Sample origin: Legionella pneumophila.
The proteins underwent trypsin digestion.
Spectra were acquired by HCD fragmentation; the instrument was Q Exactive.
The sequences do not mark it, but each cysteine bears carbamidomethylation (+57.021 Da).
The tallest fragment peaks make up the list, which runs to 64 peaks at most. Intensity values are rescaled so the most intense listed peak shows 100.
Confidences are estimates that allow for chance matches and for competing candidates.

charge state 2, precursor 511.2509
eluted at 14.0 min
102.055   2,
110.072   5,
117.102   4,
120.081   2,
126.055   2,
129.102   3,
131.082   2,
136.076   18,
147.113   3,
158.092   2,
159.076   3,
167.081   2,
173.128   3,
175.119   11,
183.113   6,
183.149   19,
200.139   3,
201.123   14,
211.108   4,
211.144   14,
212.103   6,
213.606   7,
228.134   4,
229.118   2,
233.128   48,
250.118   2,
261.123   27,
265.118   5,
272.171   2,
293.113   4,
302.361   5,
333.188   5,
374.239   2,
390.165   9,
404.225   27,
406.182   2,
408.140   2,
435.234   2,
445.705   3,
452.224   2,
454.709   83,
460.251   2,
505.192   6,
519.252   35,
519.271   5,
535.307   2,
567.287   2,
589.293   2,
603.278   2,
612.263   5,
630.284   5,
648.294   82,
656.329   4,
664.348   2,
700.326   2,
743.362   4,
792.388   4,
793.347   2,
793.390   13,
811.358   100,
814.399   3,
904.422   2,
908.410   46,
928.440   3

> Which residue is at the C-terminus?
That is arginine (R).

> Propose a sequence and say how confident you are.
IPYEDASAR (prob. 99%)

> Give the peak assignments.
175.119: y1, 333.188: y3, 404.225: y4, 519.252: y5, 648.294: y6, 811.358: y7, 406.182: y7 2+, 908.410: y8, 454.709: y8 2+, 211.144: b2, 158.092: y1-NH3, 630.284: y6-H2O, 793.347: y7-H2O, 445.705: y8-H2O 2+, 183.149: a2, 131.082: internal AS-CO, 159.076: internal AS, 233.128: internal PY-CO, 261.123: internal PY, 265.118: internal YE-CO, 293.113: internal YE, 390.165: internal PYE, 408.140: internal YED, 505.192: internal PYED, 102.055: imm. E, 136.076: imm. Y

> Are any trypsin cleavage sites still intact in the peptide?
No site was missed.